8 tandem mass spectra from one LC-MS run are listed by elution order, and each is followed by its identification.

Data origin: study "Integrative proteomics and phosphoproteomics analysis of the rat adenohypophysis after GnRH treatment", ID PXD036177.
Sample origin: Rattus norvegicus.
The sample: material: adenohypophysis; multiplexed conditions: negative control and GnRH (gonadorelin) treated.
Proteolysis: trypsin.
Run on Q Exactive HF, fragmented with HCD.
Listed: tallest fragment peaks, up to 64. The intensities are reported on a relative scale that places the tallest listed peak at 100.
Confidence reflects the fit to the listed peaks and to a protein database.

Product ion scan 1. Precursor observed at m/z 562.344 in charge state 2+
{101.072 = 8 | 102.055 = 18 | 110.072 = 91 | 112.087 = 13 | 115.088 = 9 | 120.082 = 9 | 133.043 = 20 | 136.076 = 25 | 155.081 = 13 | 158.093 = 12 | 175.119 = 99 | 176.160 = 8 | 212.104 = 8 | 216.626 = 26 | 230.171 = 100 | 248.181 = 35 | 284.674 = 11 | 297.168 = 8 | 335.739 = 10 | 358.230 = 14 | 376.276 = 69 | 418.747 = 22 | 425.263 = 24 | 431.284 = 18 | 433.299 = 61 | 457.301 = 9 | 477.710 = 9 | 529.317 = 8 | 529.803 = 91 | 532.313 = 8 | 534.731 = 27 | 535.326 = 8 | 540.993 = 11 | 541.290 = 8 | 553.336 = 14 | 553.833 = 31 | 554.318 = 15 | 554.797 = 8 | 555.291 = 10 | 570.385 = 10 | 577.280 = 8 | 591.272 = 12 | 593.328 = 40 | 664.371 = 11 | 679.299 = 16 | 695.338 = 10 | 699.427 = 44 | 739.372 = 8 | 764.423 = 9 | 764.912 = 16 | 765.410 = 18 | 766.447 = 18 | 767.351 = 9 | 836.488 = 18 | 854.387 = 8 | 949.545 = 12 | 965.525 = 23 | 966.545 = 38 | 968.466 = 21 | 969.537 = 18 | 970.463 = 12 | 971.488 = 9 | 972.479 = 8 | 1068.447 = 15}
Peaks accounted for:
175.119	y1
425.263	y3
358.230	b1
457.301	b2
570.385	b3
699.427	b4
836.488	b5
418.747	b5^2
158.093	y1-17
553.336	precursor-18^2
553.833	precursor-17^2
101.072	immonium Q
102.055	immonium E
110.072	immonium H
112.087	immonium R-17
230.171	tag ion
Candidate: [+229.1629]-QVLEHIR (confidence 98%)
Formula: C47[13C]4H87N14[15N]O13
Theoretical neutral mass: 1122.6712 Da
Share of listed intensity explained: 38%
Bonds covered: 6 of 6
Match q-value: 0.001
Neutral mass: 1122.673 Da

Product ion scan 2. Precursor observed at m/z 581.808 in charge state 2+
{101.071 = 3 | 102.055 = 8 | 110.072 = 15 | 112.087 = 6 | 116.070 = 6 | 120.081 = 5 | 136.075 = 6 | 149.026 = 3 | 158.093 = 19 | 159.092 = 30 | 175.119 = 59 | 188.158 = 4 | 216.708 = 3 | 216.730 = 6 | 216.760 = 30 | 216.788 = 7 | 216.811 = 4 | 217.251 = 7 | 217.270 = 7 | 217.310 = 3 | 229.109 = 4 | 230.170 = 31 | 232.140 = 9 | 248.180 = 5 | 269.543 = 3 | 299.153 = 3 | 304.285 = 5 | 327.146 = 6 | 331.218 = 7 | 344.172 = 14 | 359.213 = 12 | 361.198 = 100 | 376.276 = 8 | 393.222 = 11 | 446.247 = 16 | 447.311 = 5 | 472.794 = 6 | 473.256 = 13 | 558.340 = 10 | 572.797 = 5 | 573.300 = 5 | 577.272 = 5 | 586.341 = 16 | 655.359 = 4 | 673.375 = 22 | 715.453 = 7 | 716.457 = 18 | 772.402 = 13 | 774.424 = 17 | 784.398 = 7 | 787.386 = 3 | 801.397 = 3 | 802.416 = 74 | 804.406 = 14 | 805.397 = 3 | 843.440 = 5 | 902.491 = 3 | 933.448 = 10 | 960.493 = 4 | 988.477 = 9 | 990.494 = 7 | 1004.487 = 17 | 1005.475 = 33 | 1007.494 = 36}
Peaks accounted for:
175.119	y1
361.198	y2
577.272	y4
804.406	y6
359.213	b1
473.256	b2
586.341	b3
673.375	b4
802.416	b5
158.093	y1-17
344.172	y2-17
655.359	b4-18
784.398	b5-18
331.218	a1
558.340	a3
774.424	a5
572.797	precursor-18^2
102.055	immonium E
112.087	immonium R-17
159.092	immonium W
230.170	tag ion
573.300	precursor-18^2+i
Candidate: [+229.1629]-ENISEWR (confidence 99%)
Formula: C48[13C]4H80N13[15N]O16
Theoretical neutral mass: 1161.5981 Da
Share of listed intensity explained: 57%
Bonds covered: 6 of 6
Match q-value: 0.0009
Neutral mass: 1161.601 Da

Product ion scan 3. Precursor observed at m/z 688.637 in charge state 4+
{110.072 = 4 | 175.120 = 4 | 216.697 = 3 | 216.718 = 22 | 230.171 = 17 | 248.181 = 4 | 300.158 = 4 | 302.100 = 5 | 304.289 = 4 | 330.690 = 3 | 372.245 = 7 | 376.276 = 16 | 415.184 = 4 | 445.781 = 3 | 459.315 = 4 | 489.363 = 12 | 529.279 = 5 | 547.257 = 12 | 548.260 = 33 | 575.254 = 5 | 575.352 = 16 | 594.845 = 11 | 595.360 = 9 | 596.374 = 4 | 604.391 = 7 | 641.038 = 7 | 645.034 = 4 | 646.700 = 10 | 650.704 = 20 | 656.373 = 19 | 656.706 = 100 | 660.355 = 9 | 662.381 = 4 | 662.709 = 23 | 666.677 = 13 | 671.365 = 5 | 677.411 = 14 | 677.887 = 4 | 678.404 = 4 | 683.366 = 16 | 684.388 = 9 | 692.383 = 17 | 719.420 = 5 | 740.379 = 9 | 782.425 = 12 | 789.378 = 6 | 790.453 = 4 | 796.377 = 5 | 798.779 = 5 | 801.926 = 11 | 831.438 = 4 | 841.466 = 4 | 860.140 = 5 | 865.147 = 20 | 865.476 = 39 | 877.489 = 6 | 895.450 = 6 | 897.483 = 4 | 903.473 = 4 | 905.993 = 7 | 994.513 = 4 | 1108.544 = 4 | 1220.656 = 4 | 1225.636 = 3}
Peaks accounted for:
376.276	y1
677.411	y4
575.352	y6^2
782.425	y10^2
641.038	y11^3
831.438	b5
594.845	b6^2
801.926	b10^2
692.383	b12^3
330.690	y4-17^2
684.388	precursor-17^4
230.171	tag ion
Candidate: [+229.1629]-EETLEK[+229.1629]PMADK[+229.1629]DATEK[+229.1629] (confidence 90%)
Formula: C108[13C]16H207N23[15N]4O39S
Theoretical neutral mass: 2750.5183 Da
Share of listed intensity explained: 21%
Bonds covered: 5 of 15
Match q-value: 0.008
Neutral mass: 2750.519 Da

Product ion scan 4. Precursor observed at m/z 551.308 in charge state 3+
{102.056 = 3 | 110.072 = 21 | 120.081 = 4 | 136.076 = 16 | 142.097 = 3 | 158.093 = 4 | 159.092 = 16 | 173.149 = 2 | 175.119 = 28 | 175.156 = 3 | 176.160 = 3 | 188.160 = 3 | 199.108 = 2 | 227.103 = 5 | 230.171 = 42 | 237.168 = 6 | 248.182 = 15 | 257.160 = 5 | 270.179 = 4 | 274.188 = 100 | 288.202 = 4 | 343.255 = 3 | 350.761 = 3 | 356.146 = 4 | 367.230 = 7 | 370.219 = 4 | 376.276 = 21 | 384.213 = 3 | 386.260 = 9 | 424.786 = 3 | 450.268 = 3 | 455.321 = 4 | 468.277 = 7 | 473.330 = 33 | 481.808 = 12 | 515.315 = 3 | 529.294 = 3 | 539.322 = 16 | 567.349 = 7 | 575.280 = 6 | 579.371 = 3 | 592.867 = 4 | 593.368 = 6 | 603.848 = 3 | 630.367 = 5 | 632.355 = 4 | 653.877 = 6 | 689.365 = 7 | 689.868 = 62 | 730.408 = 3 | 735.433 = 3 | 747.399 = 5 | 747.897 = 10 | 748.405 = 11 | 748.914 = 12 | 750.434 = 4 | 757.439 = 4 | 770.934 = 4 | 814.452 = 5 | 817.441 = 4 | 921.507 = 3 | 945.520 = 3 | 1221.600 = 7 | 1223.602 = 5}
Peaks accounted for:
175.119	y1
274.188	y2
575.280	y5
343.255	b1
350.761	b2^2
481.808	b4^2
539.322	b5^2
603.848	b6^2
632.355	b7^2
689.868	b8^2
158.093	y1-17
257.160	y2-17
102.056	immonium E
120.081	immonium F
230.171	tag ion
Candidate: [+229.1629]-LK[+229.1629]FDDEGDVR (confidence 99%)
Formula: C67[13C]8H120N16[15N]2O23
Theoretical neutral mass: 1650.8983 Da
Share of listed intensity explained: 47%
Bonds covered: 8 of 9
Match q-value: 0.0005
Neutral mass: 1650.902 Da

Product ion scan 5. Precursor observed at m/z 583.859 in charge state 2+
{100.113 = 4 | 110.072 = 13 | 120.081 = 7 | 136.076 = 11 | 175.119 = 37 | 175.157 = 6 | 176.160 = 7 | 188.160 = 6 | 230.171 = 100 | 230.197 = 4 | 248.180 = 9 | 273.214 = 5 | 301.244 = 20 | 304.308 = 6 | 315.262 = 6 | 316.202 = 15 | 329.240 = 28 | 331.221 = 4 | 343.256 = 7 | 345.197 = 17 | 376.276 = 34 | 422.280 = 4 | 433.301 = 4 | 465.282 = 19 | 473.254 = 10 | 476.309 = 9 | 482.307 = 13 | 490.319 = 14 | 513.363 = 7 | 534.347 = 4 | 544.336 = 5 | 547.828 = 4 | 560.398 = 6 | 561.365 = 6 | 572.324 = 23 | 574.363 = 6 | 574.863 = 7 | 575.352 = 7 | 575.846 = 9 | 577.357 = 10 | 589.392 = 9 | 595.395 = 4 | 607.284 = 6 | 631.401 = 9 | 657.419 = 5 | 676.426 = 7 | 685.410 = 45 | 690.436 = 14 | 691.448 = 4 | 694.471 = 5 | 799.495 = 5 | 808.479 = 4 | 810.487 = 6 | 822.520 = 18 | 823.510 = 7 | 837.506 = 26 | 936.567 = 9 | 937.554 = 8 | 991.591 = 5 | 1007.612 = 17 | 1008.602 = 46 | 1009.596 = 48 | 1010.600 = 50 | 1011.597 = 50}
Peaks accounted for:
175.119	y1
482.307	y4
595.395	y5
694.471	y6
822.520	y7
345.197	b1
473.254	b2
572.324	b3
685.410	b4
465.282	y4-17
544.336	a3
575.352	precursor-17^2
230.171	tag ion
Candidate: [+229.1629]-DQVLPPLR (confidence 99%)
Formula: C50[13C]4H92N13[15N]O14
Theoretical neutral mass: 1165.7022 Da
Share of listed intensity explained: 33%
Bonds covered: 5 of 7
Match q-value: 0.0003
Neutral mass: 1165.703 Da

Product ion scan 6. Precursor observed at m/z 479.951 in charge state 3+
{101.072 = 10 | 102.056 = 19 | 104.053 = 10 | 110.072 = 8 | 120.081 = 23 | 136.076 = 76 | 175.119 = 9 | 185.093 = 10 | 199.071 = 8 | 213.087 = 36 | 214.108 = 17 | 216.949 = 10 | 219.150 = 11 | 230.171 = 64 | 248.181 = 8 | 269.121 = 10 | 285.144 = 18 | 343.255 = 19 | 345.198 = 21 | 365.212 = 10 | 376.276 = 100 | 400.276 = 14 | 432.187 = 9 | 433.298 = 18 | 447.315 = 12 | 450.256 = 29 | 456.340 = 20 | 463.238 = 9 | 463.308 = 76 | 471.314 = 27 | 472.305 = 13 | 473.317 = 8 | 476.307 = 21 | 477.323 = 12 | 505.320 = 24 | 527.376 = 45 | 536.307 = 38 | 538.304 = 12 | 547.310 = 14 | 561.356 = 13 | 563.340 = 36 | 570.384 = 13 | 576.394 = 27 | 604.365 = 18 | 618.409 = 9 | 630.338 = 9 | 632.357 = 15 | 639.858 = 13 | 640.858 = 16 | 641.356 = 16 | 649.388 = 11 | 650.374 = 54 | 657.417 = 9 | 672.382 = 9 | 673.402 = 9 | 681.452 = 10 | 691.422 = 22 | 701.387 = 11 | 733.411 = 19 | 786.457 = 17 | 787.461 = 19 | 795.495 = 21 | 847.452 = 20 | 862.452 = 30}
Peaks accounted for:
376.276	y1
463.308	y2
576.394	y3
691.422	y4
450.256	b2
563.340	b3
650.374	b4
862.452	b6
632.357	b4-18
136.076	immonium Y
230.171	tag ion
Candidate: [+229.1629]-GYLSPDLSK[+229.1629] (confidence 99%)
Formula: C60[13C]8H110N12[15N]2O19
Theoretical neutral mass: 1436.8281 Da
Share of listed intensity explained: 39%
Bonds covered: 7 of 8
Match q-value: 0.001
Neutral mass: 1436.831 Da

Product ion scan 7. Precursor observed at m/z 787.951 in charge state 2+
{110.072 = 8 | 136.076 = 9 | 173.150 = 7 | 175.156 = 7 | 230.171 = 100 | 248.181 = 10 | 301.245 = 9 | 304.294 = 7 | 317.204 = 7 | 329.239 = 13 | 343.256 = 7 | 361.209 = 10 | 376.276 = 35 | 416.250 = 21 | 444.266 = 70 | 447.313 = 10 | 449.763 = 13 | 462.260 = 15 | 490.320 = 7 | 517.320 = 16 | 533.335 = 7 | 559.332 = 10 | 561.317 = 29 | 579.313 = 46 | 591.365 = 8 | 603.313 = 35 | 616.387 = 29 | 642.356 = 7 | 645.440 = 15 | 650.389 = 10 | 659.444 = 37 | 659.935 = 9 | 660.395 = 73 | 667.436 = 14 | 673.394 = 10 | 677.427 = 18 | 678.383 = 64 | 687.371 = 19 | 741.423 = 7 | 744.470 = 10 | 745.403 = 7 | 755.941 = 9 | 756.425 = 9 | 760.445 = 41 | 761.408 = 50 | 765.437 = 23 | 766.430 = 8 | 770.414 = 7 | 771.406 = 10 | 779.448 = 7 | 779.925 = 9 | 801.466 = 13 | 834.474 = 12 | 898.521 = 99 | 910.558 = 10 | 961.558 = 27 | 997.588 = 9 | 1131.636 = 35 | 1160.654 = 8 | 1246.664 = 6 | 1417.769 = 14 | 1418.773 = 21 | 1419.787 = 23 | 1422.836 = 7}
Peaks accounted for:
376.276	y1
490.320	y3
591.365	y4
834.474	y6
1131.636	y9
1246.664	y10
329.239	b1
444.266	b2
301.245	a1
230.171	tag ion
Candidate: [+229.1629]-VDPTVGWTGGK[+229.1629] (confidence 99%)
Formula: C66[13C]8H117N15[15N]2O20
Theoretical neutral mass: 1573.8870 Da
Share of listed intensity explained: 23%
Bonds covered: 6 of 10
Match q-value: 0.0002
Neutral mass: 1573.887 Da

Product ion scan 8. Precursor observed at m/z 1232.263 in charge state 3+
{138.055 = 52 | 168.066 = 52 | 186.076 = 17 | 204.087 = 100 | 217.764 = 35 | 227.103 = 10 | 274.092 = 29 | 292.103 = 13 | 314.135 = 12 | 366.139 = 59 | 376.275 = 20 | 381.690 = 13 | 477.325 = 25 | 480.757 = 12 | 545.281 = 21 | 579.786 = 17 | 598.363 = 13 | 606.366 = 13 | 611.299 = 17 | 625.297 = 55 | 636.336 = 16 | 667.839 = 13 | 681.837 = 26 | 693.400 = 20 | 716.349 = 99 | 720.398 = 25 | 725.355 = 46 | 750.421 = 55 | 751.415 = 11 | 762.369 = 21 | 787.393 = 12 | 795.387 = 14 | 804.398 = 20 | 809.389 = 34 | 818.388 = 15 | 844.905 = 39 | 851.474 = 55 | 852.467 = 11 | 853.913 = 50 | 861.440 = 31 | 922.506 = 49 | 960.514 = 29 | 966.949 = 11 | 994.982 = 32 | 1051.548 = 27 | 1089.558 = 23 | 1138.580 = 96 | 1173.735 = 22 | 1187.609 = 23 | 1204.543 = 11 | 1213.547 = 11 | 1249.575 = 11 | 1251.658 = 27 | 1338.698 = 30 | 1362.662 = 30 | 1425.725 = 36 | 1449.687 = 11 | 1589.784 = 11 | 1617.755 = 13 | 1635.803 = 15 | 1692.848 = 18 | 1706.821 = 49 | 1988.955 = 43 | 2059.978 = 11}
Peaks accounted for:
376.275	y1
477.325	y2
606.366	y3
693.400	y4
750.421	y5
851.474	y6
922.506	y7
1051.548	y8
1138.580	y9
1251.658	y10
1338.698	y11
1425.725	y12
1988.955	y17
994.982	y17^2
2059.978	y18
762.369	b4
381.690	b4^2
861.440	b5
960.514	b6
480.757	b6^2
1089.558	b7
545.281	b7^2
1249.575	b8
625.297	b8^2
1362.662	b9
681.837	b9^2
1449.687	b10
725.355	b10^2
1635.803	b11
818.388	b11^2
1706.821	b12
853.913	b12^2
966.949	b14^2
716.349	b10-18^2
1617.755	b11-18
809.389	b11-18^2
844.905	b12-18^2
1213.547	b19-18^2
227.103	int. PE
314.135	int. PES
Candidate: [+229.1629]-EHEHVVEC[+57.0215]ISWAPESSYSSISEATGSETK[+229.1629] (confidence 99%)
Formula: C153[13C]8H246N38[15N]2O57S
Theoretical neutral mass: 3693.7510 Da
Share of listed intensity explained: 67%
Bonds covered: 22 of 28
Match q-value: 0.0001
Neutral mass: 3693.767 Da